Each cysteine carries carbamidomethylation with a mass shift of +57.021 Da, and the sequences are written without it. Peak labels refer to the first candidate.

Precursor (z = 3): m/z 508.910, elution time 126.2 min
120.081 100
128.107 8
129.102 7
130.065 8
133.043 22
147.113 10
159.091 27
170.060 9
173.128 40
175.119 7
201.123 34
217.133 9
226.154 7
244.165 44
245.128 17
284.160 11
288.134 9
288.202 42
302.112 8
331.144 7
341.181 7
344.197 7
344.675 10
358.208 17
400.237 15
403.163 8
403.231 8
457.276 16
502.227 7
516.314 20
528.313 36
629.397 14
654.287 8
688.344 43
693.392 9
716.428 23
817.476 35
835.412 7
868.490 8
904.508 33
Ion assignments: 147.113 is y1 +K, 244.165 is y2 +P, 358.208 is y3 +N, 457.276 is y4 +V, 528.313 is y5 +A, 688.344 is y6 +C, 344.675 is y6++, 835.412 is y7 +F, 201.123 is b2 +VT, 502.227 is b4 +WD, 129.102 is y1-H2O, 226.154 is y2-H2O, 341.181 is y3-NH3, 654.287 is y11-NH3++, 173.128 is a2, 288.134 is TW internal, 302.112 is WD internal, 331.144 is CAV internal, 403.163 is TWD internal, 120.081 is F immonium, 133.043 is C(cam) immonium, 159.091 is W immonium
Best candidate: VTWDSTFCAVNPK 99%
PTMs: only the fixed ones
Molecular formula: C68H101N17O21S
Organism: Homo sapiens
Measured neutral mass: 1523.708 Da

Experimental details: organism=Homo sapiens. Peptides were generated by digestion with trypsin. Fragmentation by HCD.